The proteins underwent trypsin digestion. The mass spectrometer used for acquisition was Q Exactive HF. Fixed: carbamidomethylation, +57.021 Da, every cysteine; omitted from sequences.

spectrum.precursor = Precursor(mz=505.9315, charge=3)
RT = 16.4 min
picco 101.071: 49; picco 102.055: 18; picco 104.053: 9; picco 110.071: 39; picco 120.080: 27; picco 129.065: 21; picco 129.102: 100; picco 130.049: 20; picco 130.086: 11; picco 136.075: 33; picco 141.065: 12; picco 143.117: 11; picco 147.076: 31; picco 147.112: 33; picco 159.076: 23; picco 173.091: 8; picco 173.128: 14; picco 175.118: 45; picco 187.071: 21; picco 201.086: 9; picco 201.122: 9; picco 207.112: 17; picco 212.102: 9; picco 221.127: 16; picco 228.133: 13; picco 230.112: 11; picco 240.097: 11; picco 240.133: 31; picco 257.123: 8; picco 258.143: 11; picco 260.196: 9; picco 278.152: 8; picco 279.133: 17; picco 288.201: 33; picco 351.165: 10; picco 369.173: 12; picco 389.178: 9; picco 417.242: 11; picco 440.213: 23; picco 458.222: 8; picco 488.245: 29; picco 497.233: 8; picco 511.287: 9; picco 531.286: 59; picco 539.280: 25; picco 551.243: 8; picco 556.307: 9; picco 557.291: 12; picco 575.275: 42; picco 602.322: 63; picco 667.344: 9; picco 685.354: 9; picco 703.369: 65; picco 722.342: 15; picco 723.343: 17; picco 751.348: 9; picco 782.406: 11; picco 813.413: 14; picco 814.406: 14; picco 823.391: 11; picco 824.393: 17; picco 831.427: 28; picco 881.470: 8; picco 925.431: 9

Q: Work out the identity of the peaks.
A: y1 +R (175.12); y2 +L (288.20); y3 +E (417.24); y4 +N (531.29); y5 +A (602.32); y6 +T (703.37); y7 +Q (831.43); b2 +EK (258.14); b4 +EA (458.22); b5 +V (557.29); b6 +Q (685.35); b7 +Q (813.41); y7-NH3 (814.41); b2-H2O (240.13); b3-H2O (369.17); b4-H2O (440.21); b5-H2O (539.28); b6-H2O (667.34); a1 (102.06); imm Q (101.07)

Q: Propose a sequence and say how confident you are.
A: EKEAVQQTANELR
Certainty: firm, 99%

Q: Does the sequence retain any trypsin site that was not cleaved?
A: Count: 1. Location: after K2.

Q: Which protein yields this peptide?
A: Rootletin-like isoform X1 (LOC116290534, A0A6P8HCS5, Actinia tenebrosa), residues 1257 to 1269.

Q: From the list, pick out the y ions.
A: y1, y2, y3, y4, y5, y6 and y7.

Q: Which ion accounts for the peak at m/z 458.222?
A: The peak at m/z 458.222 is the ion b4, which here means the first 4 residues (EKEA), charge 1+.